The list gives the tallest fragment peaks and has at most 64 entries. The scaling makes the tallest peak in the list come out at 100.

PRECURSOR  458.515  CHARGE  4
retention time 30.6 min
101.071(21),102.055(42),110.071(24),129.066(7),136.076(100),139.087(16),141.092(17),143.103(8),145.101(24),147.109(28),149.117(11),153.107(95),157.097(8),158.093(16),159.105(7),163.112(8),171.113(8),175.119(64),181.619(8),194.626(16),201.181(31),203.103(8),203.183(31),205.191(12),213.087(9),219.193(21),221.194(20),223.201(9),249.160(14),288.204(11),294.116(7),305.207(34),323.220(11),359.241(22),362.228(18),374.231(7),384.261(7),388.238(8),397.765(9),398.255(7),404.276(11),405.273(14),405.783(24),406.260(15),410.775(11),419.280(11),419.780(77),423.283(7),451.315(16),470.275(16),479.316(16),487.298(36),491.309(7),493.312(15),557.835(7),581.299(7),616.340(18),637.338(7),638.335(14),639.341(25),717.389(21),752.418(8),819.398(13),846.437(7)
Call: [+304.2054]-TK[+304.2054]FETEQALR (high, 99%)
Modified residues: an iTRAQ 8-plex tag on the N-terminus and an iTRAQ 8-plex tag on K2 | Chemical formula: C67[13C]14H135N21[15N]2O24 | Explained intensity: 32%
Assigned peaks: 419.78 -> b2++, 175.12 -> y1+, 102.06 -> E immonium, 487.30 -> y4+, 359.24 -> y3+, 717.39 -> y6+, 101.07 -> Q immonium, 616.34 -> y5+, 158.09 -> y1-NH3+, 470.28 -> y4-NH3+, 493.31 -> b3++, 406.26 -> b1+, 410.78 -> b2-H2O++, 288.20 -> y2+, 557.84 -> b4++, 846.44 -> y7+

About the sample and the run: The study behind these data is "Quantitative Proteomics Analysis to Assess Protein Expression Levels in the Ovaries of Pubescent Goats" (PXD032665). The material is from Capra hircus. Sample details: strain: Anhui white goat; material: ovary; itraq mix: prepubertal and pubertal ovaries. The digestion used trypsin. Measured on Q Exactive HF.